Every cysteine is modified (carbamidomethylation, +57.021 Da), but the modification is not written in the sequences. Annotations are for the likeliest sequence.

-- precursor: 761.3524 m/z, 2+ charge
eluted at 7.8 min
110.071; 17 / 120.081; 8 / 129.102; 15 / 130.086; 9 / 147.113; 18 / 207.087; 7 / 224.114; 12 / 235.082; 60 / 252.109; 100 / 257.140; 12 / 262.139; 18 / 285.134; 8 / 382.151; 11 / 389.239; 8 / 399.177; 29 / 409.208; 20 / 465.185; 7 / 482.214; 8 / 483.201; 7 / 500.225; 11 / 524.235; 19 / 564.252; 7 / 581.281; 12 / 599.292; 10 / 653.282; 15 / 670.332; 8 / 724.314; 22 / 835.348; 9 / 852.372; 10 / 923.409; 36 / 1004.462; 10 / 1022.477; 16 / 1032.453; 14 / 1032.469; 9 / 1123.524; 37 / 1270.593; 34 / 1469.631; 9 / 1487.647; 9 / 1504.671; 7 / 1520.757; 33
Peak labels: 147.113 -> y1 +K, 262.139 -> y2 +D, 409.208 -> y3 +F, 524.235 -> y4 +D, 653.282 -> y5 +E, 724.314 -> y6 +A, 852.372 -> y7 +Q, 923.409 -> y8 +A, 1022.477 -> y9 +V, 1123.524 -> y10 +T, 1270.593 -> y11 +F, 252.109 -> b2 +NH, 399.177 -> b3 +F, 500.225 -> b4 +T, 599.292 -> b5 +V, 670.332 -> b6 +A, 129.102 -> y1-H2O, 130.086 -> y1-NH3, 835.348 -> y7-NH3, 1004.462 -> y9-H2O, 235.082 -> b2-NH3, 382.151 -> b3-NH3, 482.214 -> b4-H2O, 483.201 -> b4-NH3, 581.281 -> b5-H2O, 224.114 -> a2, 257.140 -> internal-HF-CO, 285.134 -> internal-HF, 110.071 -> Imm-H, 120.081 -> Imm-F
Top candidate: NHFTVAQAEDFDK
Probability: 0.99
Could also be: nothing close
Chemical formula: C67H96N18O23 | Intensity explained: 85% | Backbone bonds with an ion: 11 of 12 | Precursor neutral mass: 1520.690 Da

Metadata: Proteins were subjected to digestion with trypsin. Spectrometer: Orbitrap Fusion Lumos.